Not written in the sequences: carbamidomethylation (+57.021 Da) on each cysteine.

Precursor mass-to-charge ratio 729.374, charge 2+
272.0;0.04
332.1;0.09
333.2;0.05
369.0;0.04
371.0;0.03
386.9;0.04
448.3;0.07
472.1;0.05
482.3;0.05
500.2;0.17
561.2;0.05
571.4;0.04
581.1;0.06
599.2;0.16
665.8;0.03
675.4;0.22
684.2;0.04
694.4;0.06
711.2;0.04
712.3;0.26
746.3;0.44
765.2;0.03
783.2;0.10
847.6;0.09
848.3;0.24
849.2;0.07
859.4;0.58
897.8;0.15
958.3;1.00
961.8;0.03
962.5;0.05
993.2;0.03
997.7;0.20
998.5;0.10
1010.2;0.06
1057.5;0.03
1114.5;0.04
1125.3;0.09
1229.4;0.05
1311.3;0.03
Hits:
  LDDGVVIANLDADK (almost certain)
PTMs: none; Elemental formula: C62H104N16O24; Theoretical neutral mass: 1456.7409 Da; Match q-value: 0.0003; From protein: Protein disulfide isomerase-like 2-2 (PDIL2-2, Q942L2); Position in protein: 202-215; Observed mass: 1456.733 Da
Interpreted peaks: 448.3 is y_4, 472.1 is a_5, 482.3 is b_5-H2O, 500.2 is b_5, 561.2 is y_5, 571.4 is a_6, 581.1 is b_6-H2O, 599.2 is b_6, 675.4 is y_6, 694.4 is b_7-H2O, 712.3 is b_7, 746.3 is y_7, 765.2 is b_8-H2O, 783.2 is b_8, 859.4 is y_8, 958.3 is y_9, 1057.5 is y_10, 1114.5 is y_11, 1125.3 is b_11, 1229.4 is y_12

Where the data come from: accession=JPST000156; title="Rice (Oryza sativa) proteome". organism=Oryza sativa. Protease: trypsin. MS/MS acquired on LTQ Orbitrap. Low-resolution MS/MS; allow 0.5 m/z on fragment masses.